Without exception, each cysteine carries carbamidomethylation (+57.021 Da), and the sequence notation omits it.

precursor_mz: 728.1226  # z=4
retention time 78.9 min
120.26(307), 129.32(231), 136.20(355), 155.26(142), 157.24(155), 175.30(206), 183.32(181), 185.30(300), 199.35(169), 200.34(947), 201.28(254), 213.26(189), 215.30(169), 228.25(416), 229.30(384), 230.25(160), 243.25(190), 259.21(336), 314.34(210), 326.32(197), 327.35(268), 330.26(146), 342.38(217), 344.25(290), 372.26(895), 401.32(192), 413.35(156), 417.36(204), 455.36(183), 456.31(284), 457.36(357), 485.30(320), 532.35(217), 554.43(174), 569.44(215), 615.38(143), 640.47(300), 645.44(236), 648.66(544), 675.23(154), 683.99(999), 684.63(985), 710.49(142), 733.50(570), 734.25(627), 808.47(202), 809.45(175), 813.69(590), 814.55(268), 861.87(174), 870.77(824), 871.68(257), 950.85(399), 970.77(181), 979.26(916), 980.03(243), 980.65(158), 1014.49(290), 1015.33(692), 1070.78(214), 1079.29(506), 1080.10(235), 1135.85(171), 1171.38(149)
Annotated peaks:
175.30: y1 +R
259.21: y4++ +VSR
554.43: y10++
648.66: y12++ +ST
683.99: y13++ +A
733.50: y14++ +V
813.69: y15++ +C
870.77: y16++ +N
950.85: y17++ +C
979.26: y18++ +G
1014.49: y19++ +A
1079.29: y20++ +E
1135.85: y21++ +I
1171.38: y22++ +A
228.25: b2 +NI
327.35: b3 +V
456.31: b4 +E
569.44: b5 +L
640.47: b6 +A
314.34: y2-NH3
401.32: y3-NH3
200.34: a2
136.20: imm. Y
Proposed peptide: NIVELAIEAGCNCVASTYGVLASVSRR (firm)
Molecular formula: C122H205N37O41S2
Theoretical neutral mass: 2908.4535 Da
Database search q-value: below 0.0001
Protein: Fructose-bisphosphate aldolase class 1 (fbaB, P0A991)
Residues: 96-122

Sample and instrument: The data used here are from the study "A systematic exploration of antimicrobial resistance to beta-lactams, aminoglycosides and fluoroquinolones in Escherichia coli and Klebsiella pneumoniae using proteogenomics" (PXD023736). The specimen is from Escherichia coli. Recorded for this sample: material: cell pellet; medium: Mueller-Hinton II broth; time: overnight culture. Digest: trypsin. MS2 spectra: HCD, acquired on Orbitrap Fusion Lumos. Fragment tolerance: 0.5 m/z.